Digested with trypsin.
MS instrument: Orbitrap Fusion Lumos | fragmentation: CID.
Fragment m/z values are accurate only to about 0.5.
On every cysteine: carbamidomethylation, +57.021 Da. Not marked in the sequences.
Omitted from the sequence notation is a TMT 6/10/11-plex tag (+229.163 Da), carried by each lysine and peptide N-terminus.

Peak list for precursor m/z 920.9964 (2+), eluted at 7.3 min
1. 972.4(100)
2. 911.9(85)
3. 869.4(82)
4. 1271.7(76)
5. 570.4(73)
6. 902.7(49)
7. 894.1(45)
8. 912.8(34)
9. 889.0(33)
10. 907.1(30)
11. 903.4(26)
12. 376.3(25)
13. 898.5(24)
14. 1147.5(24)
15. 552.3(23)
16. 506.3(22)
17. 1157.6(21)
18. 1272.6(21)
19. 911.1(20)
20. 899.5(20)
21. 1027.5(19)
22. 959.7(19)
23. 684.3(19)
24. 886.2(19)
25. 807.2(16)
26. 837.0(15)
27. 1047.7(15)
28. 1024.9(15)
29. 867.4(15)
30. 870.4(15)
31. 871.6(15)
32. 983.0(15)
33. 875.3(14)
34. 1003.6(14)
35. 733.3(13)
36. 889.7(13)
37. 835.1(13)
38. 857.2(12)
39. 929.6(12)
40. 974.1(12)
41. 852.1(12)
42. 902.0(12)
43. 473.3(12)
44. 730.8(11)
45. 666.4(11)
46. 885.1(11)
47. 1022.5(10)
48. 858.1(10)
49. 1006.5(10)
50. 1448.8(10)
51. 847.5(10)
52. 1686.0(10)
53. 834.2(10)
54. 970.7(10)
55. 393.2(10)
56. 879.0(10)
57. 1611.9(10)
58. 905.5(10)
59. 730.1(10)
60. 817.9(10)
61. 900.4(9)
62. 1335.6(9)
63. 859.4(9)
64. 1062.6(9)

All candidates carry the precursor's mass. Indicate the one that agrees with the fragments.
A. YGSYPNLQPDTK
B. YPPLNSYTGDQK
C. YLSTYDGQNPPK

C, which is YLSTYDGQNPPK.

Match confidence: 99%
Fragment annotation: 376.3: y1, 393.2: b1, 473.3: y2, 506.3: b2, 552.3: y3-H2O, 570.4: y3, 666.4: a4 or y4-H2O, 684.3: y4, 869.4: y6, 870.4: y6 isotope, 911.9: precursor-H2O++, 972.4: b6, 1147.5: y8, 1157.6: b8, 1271.7: b9, 1272.6: b9 isotope, 1335.6: y10, 1448.8: y11